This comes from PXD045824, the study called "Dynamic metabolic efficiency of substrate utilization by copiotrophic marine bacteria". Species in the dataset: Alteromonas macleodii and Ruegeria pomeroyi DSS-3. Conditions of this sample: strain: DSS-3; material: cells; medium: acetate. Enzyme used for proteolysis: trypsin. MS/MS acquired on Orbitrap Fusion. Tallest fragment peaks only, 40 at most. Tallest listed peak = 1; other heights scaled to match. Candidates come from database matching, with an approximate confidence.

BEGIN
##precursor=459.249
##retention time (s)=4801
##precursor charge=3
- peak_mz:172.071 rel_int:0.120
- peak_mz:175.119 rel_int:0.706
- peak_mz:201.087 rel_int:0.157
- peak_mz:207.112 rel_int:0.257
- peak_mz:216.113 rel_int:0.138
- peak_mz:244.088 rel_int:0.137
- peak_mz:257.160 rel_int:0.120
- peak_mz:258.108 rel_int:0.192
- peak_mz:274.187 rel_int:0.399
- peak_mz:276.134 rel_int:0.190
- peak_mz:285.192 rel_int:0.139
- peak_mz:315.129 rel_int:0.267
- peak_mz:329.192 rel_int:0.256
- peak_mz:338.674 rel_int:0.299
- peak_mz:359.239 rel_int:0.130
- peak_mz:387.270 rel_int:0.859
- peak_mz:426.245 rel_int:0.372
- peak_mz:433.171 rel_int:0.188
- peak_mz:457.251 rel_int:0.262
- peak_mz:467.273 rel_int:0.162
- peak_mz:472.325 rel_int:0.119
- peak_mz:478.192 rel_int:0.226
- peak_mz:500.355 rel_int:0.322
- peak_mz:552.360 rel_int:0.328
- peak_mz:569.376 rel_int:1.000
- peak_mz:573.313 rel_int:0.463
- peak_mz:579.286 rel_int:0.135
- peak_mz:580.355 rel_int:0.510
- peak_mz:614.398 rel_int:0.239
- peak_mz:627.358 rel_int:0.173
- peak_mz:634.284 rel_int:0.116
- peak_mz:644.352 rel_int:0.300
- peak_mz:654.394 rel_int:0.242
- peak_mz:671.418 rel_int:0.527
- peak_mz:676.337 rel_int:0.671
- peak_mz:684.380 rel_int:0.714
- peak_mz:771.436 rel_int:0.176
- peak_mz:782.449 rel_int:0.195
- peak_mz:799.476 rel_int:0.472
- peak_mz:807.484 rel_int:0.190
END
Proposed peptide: YGGEAVGAGNILVR (99%)
Mods: none
Cleavages seen: 9 of 13
Source protein: Large ribosomal subunit protein bL27 (rpmA, Q5LRY1)
Residues: 26-39
Measured neutral mass: 1374.725 Da
Order not fixed by the main ion series: Y1-A5
Marked peaks:
y1 175.119
y2-17 257.160
internal GEA 258.108
y2 274.187
internal GGEA 315.129
y3 387.270
b5 478.192
y4 500.355
y5 614.398
b7 634.284
y6-17 654.394
y6 671.418
y8-17 782.449
y8 799.476